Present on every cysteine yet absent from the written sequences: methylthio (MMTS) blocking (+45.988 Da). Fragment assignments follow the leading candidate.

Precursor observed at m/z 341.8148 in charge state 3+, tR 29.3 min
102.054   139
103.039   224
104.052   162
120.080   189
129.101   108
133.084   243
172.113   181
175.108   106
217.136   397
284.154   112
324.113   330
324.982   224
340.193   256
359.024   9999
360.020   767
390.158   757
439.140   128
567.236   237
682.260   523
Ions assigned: y2 +CR 324.11, y3 +D 439.14, y4 +K 567.24, y5 +D 682.26, y6 2+ +P 390.16, b5-H2O 2+ 284.15, a2 217.14, imm M 104.05
Proposed peptides:
1. MLPDKDCR (confidence 99%)
Calculated mass: 1022.4347 Da
Mass error: -11.9 ppm
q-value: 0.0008
Source protein: Cofilin-1 (Cfl1, P18760)
Species: Mus musculus
Neutral mass: 1022.423 Da

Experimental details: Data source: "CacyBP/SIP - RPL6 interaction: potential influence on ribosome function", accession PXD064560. The sample originates from Mus musculus. Sample details: strain: NB2a neuroblastoma cell line; material: cell lysate. Protein digestion was performed with trypsin.